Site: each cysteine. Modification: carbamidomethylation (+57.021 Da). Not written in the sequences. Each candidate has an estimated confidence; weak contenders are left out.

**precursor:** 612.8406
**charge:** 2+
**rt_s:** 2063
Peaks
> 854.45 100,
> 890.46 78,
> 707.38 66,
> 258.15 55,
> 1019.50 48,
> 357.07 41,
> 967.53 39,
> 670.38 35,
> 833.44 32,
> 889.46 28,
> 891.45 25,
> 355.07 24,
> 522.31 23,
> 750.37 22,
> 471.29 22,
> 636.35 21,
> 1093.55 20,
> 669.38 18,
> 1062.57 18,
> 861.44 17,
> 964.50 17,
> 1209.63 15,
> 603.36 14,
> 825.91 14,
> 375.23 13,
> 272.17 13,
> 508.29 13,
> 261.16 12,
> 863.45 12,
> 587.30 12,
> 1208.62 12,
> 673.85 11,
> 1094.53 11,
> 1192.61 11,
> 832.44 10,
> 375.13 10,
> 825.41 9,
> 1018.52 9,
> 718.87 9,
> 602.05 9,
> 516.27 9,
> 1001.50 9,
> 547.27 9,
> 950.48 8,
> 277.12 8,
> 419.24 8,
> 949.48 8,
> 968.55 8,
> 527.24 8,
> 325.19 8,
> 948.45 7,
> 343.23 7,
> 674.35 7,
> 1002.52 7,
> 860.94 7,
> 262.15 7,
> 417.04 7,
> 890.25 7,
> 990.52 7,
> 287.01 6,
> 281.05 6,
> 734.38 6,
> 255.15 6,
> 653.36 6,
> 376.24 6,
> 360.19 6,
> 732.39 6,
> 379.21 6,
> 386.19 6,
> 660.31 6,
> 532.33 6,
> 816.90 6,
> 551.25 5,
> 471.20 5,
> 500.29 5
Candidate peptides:
* SGLLFAQFVSR (very strong)
Chemical formula: C57H89N15O15 | Calculated monoisotopic mass: 1223.6663 Da | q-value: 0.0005 | Species: Myxococcus xanthus | Neutral mass: 1223.667 Da
Annotated peaks: 258.15 -> b3 | 262.15 -> y2 | 500.29 -> b5-18 | 508.29 -> y4 | 636.35 -> y5 | 707.38 -> y6 | 854.45 -> y7 | 967.53 -> y8

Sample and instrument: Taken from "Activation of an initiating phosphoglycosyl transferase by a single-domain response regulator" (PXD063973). Species of origin: Myxococcus xanthus DK 1622. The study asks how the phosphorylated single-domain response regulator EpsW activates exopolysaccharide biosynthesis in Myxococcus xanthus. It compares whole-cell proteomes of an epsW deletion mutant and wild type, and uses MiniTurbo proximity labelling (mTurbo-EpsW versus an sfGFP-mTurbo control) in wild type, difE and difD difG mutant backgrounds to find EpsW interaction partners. Sample conditions: strain: DK1622 background; material: cells. Proteins were subjected to digestion with trypsin. How were the spectra acquired? On Orbitrap Exploris 480, using HCD.